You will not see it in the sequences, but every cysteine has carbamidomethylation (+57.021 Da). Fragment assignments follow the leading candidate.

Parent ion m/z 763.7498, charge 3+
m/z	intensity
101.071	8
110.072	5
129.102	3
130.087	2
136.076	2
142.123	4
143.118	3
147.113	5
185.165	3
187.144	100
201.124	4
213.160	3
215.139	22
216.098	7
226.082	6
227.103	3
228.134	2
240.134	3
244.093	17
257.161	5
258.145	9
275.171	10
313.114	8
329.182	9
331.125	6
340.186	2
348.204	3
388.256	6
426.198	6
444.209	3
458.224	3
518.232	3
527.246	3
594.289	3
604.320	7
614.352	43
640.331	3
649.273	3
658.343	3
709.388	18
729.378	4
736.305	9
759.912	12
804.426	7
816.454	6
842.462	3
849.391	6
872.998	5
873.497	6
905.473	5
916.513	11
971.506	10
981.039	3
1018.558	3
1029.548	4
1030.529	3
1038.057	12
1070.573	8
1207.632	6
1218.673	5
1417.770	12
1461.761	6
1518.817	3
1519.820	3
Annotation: y1 (147.113) | y2 (275.171) | y3 (388.256) | y5 (614.352) | y6 (729.378) | y7 (842.462) | y8 (971.506) | y9 (1070.573) | y10 (1207.632) | y10(2+) (604.320) | y12 (1417.770) | y12(2+) (709.388) | y13 (1518.817) | y13(2+) (759.912) | y14(2+) (816.454) | y15(2+) (872.998) | y16(2+) (916.513) | y17(2+) (981.039) | y18(2+) (1038.057) | b2 (215.139) | b3 (329.182) | b4 (458.224) | b6 (658.343) | y1-H2O (129.102) | y1-NH3 (130.087) | y2-H2O (257.161) | y2-NH3 (258.145) | y18-NH3(2+) (1029.548) | b5-H2O (527.246) | b6-H2O (640.331) | a2 (187.144) | int(SL) (201.124) | int(NQ[Deamidated]-CO) (216.098) | int(PE) (227.103) | int(IN) (228.134) | int(NQ[Deamidated]) (244.093) | int(NQ[Deamidated]S-H2O) (313.114) | int(NQ[Deamidated]S) (331.125) | int(PEI) (340.186) | int(PLH) (348.204) | int(INQ[Deamidated]S) (444.209) | immonium Q (101.071) | immonium H (110.072) | y15(2+)+i (873.497) | y13+i (1519.820)
Best match: TINQ[Deamidated]SLLTPLHVEIDPEIQK
ID confidence: secure
Could also be: none close
Precursor error: +0.5 ppm
Intensity explained: 84%
Protein match: Keratin, type II cytoskeletal 4 (KRT4, P19013)
Location: 113-132
Organism: Homo sapiens
Neutral mass: 2288.228 Da
Order not fixed by the main ion series: T1-I2, P9-L10, P16-E17

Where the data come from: Origin (species): Homo sapiens. The sample: material: saliva; clinical group: healthy; fraction: 3. Ion dissociation was performed by HCD.